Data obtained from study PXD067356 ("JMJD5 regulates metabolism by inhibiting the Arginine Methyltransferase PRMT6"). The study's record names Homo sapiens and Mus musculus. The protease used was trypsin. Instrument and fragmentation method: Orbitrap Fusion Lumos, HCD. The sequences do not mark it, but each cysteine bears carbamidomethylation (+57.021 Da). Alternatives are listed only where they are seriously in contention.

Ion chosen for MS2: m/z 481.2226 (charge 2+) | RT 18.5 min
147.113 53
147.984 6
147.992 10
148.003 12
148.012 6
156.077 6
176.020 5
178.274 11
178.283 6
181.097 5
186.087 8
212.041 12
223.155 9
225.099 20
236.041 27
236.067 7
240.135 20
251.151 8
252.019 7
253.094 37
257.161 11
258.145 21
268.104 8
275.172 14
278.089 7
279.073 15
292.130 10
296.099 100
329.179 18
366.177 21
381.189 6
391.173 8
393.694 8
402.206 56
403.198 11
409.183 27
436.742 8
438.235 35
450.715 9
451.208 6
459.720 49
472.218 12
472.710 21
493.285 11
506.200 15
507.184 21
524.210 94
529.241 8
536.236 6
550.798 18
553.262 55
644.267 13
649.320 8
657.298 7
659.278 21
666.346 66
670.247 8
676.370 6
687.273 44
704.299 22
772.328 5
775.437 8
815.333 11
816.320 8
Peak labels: 147.113 is y_1, 275.172 is y_2, 438.235 is y_3, 553.262 is y_4, 666.346 is y_5, 402.206 is y_6^2, 296.099 is b_2, 409.183 is b_3, 524.210 is b_4, 687.273 is b_5, 815.333 is b_6, 257.161 is y_2-H2O, 258.145 is y_2-NH3, 536.236 is y_4-NH3, 649.320 is y_5-NH3, 393.694 is y_6-NH3^2, 278.089 is b_2-H2O, 391.173 is b_3-H2O, 506.200 is b_4-H2O, 268.104 is a_2, 381.189 is a_3, 659.278 is a_5, 472.218 is precursor-H2O^2, 472.710 is precursor-NH3^2, 223.155 is int(HI-CO), 251.151 is int(HI), 292.130 is int(YQ), 366.177 is int(HID), 529.241 is int(HIDY)
Top candidate: (carb)-DHIDYQK
Confidence in the match: probable, 90%
PTMs: carbamylation on the N-terminus
Formula: C41H60N12O15
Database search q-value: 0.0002
Protein match: E3 SUMO-protein ligase ZNF451 (ZNF451, Q9Y4E5)
Position in protein: 69-75
Protein's organism: Homo sapiens
Precursor neutral mass: 960.431 Da